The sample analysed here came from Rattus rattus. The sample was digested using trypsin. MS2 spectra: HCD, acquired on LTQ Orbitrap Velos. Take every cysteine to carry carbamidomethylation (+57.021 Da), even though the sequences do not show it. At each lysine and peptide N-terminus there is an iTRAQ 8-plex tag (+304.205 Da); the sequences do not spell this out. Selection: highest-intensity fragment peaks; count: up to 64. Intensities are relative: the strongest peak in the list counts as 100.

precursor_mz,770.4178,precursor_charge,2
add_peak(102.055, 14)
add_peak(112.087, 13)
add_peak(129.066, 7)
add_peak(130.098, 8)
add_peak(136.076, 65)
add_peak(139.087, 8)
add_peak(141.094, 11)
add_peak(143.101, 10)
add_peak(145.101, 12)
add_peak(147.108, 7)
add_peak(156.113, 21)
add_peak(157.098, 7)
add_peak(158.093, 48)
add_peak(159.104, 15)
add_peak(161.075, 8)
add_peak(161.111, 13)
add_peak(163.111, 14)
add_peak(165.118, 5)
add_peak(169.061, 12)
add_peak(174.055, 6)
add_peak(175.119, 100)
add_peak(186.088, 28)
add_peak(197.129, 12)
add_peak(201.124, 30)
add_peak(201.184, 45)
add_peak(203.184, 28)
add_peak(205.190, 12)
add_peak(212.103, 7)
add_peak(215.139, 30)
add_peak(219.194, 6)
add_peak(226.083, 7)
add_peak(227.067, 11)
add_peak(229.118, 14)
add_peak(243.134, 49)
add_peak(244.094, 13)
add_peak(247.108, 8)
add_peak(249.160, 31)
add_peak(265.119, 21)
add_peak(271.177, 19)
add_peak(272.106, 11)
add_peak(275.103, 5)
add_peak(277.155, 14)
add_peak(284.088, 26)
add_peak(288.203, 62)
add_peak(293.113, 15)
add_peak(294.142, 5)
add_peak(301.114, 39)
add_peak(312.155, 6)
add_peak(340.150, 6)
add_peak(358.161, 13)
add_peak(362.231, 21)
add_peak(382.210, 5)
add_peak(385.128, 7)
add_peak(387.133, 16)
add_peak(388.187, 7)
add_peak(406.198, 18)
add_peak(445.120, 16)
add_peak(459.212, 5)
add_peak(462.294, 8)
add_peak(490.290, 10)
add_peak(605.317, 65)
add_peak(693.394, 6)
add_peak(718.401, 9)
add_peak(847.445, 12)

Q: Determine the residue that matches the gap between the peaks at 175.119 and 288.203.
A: The match is leucine or isoleucine (L/I): gap 113.084, residue mass 113.084.

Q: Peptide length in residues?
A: Number of residues: 10.

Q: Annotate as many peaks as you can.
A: y1 +R 175.119, y2 +I 288.203, y5 +YIE 693.394, b1 +G 362.231, b2 +Q 490.290, b3 +D 605.317, b4 +I 718.401, b5 +E 847.445, y1-NH3 158.093, y2-NH3 271.177, a2 462.294, DIE-H2O internal 340.150, DIE internal 358.161, IEY-H2O internal 388.187, IEY internal 406.198, imm(E) 102.055, imm(R-NH3) 112.087, imm(Y) 136.076

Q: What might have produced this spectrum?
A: GQDIEYIEIR (very strong)

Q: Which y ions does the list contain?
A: y1, y2 and y5.

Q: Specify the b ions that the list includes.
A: b1, b2, b3, b4 and b5.